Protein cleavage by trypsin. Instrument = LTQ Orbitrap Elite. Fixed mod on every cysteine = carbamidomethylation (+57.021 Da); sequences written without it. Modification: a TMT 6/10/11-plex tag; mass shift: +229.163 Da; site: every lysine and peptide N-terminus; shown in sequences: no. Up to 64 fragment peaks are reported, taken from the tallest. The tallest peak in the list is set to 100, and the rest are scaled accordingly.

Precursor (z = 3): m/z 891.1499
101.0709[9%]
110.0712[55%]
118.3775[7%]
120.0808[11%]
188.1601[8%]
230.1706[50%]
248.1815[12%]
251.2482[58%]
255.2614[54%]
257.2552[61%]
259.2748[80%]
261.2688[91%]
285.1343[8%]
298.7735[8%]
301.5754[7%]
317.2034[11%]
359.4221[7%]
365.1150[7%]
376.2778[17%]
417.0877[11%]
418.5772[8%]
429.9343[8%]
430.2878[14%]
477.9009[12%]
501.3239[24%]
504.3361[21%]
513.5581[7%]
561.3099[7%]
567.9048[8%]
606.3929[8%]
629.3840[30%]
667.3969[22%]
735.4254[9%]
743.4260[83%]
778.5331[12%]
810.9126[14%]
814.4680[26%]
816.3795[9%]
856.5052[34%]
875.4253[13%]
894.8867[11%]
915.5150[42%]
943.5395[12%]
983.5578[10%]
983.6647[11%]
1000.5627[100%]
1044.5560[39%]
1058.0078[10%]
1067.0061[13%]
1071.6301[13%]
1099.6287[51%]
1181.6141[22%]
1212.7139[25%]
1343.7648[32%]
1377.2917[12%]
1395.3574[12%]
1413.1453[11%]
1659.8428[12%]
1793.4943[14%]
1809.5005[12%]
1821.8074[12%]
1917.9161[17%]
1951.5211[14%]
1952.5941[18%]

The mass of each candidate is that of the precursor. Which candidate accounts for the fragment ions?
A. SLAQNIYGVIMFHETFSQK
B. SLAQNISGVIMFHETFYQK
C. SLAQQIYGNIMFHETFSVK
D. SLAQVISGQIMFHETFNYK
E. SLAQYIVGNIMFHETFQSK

Which one? B, SLAQNISGVIMFHETFYQK. Matches among the b and y ions: 8 for A, 18 for B, 5 for C, 5 for D and 5 for E.

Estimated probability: 0.99
What each peak is:
101.0709: immonium Q
110.0712: immonium H
120.0808: immonium F
230.1706: whole tag
285.1343: internal-FH
317.2034: b1
376.2778: y1
430.2878: b2
501.3239: b3
504.3361: y2
629.3840: b4
667.3969: y3
743.4260: b5
814.4680: y4
856.5052: b6
915.5150: y5
943.5395: b7
1000.5627: b8
1044.5560: y6
1071.6301: a9
1099.6287: b9
1181.6141: y7
1212.7139: b10
1343.7648: b11